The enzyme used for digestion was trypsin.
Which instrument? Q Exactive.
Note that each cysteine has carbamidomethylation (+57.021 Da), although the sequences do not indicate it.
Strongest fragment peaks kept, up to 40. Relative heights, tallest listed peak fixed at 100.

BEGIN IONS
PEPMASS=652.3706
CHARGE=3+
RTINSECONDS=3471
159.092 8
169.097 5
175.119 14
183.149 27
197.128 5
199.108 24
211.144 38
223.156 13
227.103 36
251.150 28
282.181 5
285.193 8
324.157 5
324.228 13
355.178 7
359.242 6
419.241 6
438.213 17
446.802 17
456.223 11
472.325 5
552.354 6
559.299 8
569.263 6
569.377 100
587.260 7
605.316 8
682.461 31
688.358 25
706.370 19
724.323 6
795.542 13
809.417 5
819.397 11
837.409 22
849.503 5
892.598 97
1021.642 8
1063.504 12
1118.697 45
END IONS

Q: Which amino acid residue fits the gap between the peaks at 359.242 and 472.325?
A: The separation is 113.083, consistent with leucine or isoleucine (L/I) at residue mass 113.084.

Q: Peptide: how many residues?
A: The peptide has 17 residues.

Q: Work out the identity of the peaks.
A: y(1) +R (175.119); y(3) +AI (359.242); y(4) +I (472.325); y(5) +P (569.377); y(5)++ (285.193); y(6) +L (682.461); y(7) +L (795.542); y(8) +P (892.598); y(8)++ (446.802); y(9) +E (1021.642); y(10) +P (1118.697); b(2) +HL (251.150); b(4) +PA (419.241); b(5) +W (605.316); b(6) +T (706.370); b(7) +M (837.409); b(9) +PE (1063.504); y(5)-NH3 (552.354); b(6)-H2O (688.358); b(7)-H2O (819.397); a(2) (223.156); a(7) (809.417); int PA (169.097); int LP-CO (183.149); int PE-CO (199.108); int LP (211.144); int PE (227.103); int LPA (282.181); int PEP (324.157); int PLL (324.228); int PAW (355.178); int PAWT (456.223); W immonium (159.092)

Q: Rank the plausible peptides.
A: HLPAWTMPEPLLPIAIR
How sure: secure
Alternative assignments: -

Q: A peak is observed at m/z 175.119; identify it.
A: At m/z 175.119: y(1), corresponding to the last residue (R), charge 1+.

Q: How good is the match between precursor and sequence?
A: The theoretical m/z is 652.3694, which gives an error of +1.9 ppm.

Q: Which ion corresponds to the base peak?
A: What appears at m/z 569.377 is y(5), namely the last 5 residues (PIAIR), charge 1+.

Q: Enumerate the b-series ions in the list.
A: b2, b4, b5, b6, b7 and b9.